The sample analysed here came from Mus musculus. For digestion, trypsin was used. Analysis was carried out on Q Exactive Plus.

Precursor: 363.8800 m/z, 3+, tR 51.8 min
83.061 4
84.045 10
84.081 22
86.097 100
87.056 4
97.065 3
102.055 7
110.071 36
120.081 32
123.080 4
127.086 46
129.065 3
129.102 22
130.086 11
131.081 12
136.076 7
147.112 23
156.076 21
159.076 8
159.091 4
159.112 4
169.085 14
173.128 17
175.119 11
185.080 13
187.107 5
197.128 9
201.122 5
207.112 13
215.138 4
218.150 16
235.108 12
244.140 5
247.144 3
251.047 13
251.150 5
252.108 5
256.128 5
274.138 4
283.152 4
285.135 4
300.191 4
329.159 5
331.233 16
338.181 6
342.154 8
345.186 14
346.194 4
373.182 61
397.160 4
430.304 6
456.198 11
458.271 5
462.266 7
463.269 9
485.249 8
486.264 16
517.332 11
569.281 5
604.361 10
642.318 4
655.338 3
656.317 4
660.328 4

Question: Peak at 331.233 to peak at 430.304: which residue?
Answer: Subtraction gives 99.071, which matches the residue mass of valine (V) (99.068).

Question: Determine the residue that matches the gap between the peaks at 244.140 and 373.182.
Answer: The observed gap, 129.042, agrees with the residue mass of glutamate (E), 129.043.

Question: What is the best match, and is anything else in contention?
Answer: {"RSEISSVLAK": "very strong"}

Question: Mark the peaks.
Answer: 84.045 imm(E-H2O); 84.081 imm(K-NH3); 86.097 imm(L/I); 102.055 imm(E); 129.102 y(1)-H2O; 130.086 y(1)-NH3; 147.112 y(1); 201.122 y(2)-NH3; 218.150 y(2); 244.140 b(2); 256.128 int(SSV-H2O); 274.138 int(SSV); 300.191 int(SVL); 331.233 y(3); 345.186 a(3); 373.182 b(3); 430.304 y(4); 458.271 a(4); 486.264 b(4); 517.332 y(5); 604.361 y(6); 642.318 b(6)-H2O; 660.328 b(6)

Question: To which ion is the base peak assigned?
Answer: At m/z 86.097: imm(L/I), corresponding to the immonium ion of leucine or isoleucine.

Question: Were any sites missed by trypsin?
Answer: 1: after R1.

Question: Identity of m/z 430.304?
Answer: Ion: y(4). m/z: 430.304. Corresponds to the last 4 residues (VLAK), charge 1+.